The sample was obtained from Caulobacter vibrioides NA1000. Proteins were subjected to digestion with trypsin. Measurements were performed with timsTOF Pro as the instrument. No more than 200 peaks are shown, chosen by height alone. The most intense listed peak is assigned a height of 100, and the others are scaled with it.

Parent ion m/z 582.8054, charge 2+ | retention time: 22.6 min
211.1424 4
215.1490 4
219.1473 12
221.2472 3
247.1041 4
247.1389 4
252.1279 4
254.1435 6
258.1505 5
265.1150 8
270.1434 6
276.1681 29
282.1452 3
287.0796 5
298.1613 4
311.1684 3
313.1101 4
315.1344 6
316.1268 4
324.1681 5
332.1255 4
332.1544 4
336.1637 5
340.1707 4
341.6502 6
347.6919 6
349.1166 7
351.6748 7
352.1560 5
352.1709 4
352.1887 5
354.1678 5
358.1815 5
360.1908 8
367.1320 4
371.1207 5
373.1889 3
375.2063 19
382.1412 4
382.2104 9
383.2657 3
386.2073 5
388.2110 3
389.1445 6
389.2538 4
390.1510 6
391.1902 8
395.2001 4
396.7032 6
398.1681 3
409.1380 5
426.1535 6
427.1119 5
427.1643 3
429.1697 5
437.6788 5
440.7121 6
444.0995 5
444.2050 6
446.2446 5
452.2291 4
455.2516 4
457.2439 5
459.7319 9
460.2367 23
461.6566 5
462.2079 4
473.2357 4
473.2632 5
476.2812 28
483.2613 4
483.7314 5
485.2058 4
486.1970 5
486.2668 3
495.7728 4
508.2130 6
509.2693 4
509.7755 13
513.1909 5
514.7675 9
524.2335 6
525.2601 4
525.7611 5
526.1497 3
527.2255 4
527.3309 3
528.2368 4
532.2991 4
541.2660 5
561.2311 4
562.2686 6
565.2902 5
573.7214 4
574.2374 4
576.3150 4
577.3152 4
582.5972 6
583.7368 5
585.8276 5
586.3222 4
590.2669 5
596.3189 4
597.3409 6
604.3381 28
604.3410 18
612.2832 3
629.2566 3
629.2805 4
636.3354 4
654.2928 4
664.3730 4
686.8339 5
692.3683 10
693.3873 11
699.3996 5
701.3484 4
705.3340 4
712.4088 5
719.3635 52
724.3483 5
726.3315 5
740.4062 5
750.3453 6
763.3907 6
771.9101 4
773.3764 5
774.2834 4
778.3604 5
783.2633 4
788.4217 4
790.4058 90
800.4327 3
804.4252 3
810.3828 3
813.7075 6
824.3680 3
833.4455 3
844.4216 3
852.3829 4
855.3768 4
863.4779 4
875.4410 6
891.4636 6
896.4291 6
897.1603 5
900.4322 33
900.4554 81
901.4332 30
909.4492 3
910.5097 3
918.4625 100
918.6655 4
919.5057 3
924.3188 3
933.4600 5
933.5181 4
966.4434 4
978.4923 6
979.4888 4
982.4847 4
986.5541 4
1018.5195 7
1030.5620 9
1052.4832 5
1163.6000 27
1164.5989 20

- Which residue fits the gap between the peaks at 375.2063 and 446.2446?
  Gap 71.0383: alanine (A), residue mass 71.0371.

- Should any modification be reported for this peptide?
  No reportable modification.

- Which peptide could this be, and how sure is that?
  {"FVQADQSITR": 0.99}

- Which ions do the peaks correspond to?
  y8 at 918.4625, y7 at 790.4058, y8-H2O at 900.4554, y6 at 719.3635, y2 at 276.1681, y4 at 476.2812, precursor at 1164.5989, b3 at 375.2063, y5 at 604.3410, a2 at 219.1473, y8++ at 459.7319, y6++ at 360.1908, y6-NH3++ at 351.6748, b3-NH3 at 358.1815, y7-NH3 at 773.3764, b4 at 446.2446, y5-H2O at 586.3222, y3 at 389.2538, y9++ at 509.2693, y6-H2O at 701.3484

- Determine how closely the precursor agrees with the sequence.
  Referenced to the computed m/z of 582.8040, the error is +2.4 ppm.

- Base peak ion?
  The ion y8 accounts for m/z 918.4625: the last 8 residues (QADQSITR), charge 1+.

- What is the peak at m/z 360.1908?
  mz=360.1908; ion=y6++; description=the last 6 residues (DQSITR), charge 2+

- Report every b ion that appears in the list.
  b3 and b4.